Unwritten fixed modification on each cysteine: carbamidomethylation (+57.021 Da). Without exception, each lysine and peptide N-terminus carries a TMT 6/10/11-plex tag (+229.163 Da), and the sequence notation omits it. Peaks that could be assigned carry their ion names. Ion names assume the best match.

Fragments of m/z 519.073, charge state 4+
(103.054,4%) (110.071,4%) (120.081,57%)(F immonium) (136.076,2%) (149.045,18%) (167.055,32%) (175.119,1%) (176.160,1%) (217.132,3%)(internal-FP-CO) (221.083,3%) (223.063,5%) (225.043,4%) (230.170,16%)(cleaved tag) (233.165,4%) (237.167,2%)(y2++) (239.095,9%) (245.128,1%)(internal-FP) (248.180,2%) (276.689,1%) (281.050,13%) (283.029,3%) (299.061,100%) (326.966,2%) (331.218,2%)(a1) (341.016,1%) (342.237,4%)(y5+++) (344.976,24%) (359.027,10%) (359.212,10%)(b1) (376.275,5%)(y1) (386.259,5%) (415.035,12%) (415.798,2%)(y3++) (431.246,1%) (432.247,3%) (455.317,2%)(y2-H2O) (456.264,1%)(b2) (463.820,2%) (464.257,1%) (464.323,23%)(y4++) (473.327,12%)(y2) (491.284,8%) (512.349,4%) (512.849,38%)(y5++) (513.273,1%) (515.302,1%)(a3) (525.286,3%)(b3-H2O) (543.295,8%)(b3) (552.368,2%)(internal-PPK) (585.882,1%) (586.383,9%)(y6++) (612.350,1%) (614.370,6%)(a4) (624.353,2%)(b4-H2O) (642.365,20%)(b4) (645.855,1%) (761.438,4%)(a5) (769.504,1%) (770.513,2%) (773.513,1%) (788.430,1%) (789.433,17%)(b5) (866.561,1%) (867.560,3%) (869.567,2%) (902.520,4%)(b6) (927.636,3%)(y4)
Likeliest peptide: EPSVFIFPPKPK 0.99
Calculated mass: 2072.2643 Da | Matched intensity: 47% | Bonds covered: 11 of 11 | Order not fixed by the main ion series: none

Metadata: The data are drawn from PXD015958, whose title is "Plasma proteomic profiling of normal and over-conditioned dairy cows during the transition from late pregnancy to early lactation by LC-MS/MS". Sample organism: Bos taurus. The sample: strain: Holstein; material: blood plasma. The enzyme used for digestion was trypsin. Instrument for these spectra: Q Exactive Plus.